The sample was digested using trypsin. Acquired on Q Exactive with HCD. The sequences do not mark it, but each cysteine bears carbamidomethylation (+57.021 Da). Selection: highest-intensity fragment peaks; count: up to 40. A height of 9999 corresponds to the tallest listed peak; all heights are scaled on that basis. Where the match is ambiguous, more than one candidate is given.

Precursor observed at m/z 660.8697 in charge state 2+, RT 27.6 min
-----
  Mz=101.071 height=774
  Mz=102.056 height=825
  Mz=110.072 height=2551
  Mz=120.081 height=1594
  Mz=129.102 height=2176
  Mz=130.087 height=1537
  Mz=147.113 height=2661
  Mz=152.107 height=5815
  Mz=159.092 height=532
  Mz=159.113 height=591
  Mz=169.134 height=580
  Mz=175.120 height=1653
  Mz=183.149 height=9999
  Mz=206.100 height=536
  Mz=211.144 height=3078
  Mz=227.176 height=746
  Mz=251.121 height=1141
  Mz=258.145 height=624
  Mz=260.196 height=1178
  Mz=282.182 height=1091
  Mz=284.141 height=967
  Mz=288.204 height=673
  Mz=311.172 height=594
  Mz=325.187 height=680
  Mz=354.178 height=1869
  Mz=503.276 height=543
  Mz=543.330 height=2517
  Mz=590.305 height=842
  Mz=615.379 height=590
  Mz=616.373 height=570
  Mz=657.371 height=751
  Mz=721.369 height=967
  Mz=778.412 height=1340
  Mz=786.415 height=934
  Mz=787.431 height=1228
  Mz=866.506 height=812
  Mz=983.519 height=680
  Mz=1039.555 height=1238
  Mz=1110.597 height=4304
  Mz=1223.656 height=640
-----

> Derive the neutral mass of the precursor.
From (m/z − 1.00728) × 2 we get 1319.725 Da.

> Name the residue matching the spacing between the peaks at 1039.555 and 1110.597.
Gap 71.042: alanine (A), residue mass 71.037.

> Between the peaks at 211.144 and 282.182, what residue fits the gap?
It works out to 71.038, which fits alanine (A) (residue mass 71.037).

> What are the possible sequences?
PIAGK[Crotonyl]ENPWIK
Conf.: 0.90

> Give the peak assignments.
183.149 = a2; 1110.597 = y9; 211.144 = b2; 147.113 = y1; 543.330 = y4; 129.102 = y1-H2O; 130.087 = y1-NH3; 778.412 = b7; 1039.555 = y8; 260.196 = y2; 282.182 = b3; 284.141 = internal-PW; 786.415 = y6; 102.056 = imm E; 657.371 = y5; 325.187 = internal-AGK[Crotonyl]; 159.092 = imm W

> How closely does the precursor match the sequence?
Referenced to the computed m/z of 660.8692, the error is +0.8 ppm.

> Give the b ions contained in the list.
b2, b3 and b7.

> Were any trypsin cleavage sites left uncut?
Zero missed sites.

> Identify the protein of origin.
Protein YdgA (ydgA, P77804), residues 75 to 85.